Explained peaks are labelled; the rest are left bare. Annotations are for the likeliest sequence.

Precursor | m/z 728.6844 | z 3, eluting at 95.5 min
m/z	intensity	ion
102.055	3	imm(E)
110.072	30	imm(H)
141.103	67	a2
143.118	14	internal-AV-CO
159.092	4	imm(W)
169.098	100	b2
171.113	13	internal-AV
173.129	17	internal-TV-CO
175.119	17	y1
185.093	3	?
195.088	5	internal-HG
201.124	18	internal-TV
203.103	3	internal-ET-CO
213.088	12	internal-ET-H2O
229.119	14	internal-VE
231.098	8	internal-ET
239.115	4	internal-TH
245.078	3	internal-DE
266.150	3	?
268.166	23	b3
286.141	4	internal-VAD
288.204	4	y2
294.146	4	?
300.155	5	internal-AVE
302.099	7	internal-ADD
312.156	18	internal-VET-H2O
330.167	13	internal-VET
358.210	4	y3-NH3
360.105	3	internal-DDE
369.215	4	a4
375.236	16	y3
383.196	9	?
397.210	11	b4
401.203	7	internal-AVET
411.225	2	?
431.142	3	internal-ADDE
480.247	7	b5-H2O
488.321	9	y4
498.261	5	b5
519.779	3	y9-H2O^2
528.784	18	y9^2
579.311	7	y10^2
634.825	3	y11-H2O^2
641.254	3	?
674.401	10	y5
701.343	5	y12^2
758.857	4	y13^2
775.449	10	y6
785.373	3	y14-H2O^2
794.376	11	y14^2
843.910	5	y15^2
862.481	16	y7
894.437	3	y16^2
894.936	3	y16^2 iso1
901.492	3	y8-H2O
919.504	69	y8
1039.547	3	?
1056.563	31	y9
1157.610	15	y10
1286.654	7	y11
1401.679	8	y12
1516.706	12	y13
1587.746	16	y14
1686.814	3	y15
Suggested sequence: PAVETVADDETHGSTWISLR 90%
Error: -8.3 ppm; Precursor neutral mass: 2183.031 Da; Peptide ends: one end was not made by the enzyme

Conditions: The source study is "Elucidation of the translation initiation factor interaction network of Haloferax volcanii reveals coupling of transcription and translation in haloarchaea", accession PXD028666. Source organism: Haloferax volcanii. Nickel-chelating Sepharose affinity eluates dialyzed, trypsin digested, C18 desalted; nanoLC on 50 cm C18 column, Orbitrap Velos Pro, data-dependent CID or HCD MS/MS; Proteome Discoverer SEQUEST search. Sample details: material: cytoplasmic extract, nickel affinity eluate; extract: His6-tag co-affinity isolation, tryptic digest. Peptides were generated by digestion with trypsin. Instrument and fragmentation method: LTQ Orbitrap Velos, HCD.